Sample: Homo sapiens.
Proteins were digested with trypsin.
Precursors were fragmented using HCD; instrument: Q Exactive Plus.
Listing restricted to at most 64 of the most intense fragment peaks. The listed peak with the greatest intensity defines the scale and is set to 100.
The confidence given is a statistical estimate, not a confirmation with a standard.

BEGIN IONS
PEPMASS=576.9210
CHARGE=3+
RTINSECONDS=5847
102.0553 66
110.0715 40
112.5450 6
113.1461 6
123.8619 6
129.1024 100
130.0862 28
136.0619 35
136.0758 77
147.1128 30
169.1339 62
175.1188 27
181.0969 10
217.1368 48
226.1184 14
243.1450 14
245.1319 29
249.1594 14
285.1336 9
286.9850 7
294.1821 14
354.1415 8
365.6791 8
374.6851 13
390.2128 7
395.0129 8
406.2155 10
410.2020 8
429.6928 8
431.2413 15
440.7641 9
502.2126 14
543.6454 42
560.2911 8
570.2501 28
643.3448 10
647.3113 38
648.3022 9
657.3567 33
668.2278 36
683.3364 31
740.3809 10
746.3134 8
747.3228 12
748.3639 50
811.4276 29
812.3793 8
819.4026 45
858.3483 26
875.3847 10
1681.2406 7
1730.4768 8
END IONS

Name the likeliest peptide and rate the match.
NKT[Phospho]EDLEATSEHFK
ID confidence: 0.99

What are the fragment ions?
102.0553	E immonium
110.0715	H immonium
129.1024	y1-H2O
130.0862	y1-NH3
147.1128	y1
226.1184	b2-NH3
243.1450	b2
294.1821	y2
354.1415	int(SEH)
365.6791	y6-H2O^2+
374.6851	y6^2+
410.2020	y7^2+
431.2413	y3
560.2911	y4
570.2501	b5-H3PO4
647.3113	y5
668.2278	b5
683.3364	b6-H3PO4
748.3639	y6
812.3793	b7-H3PO4
819.4026	y7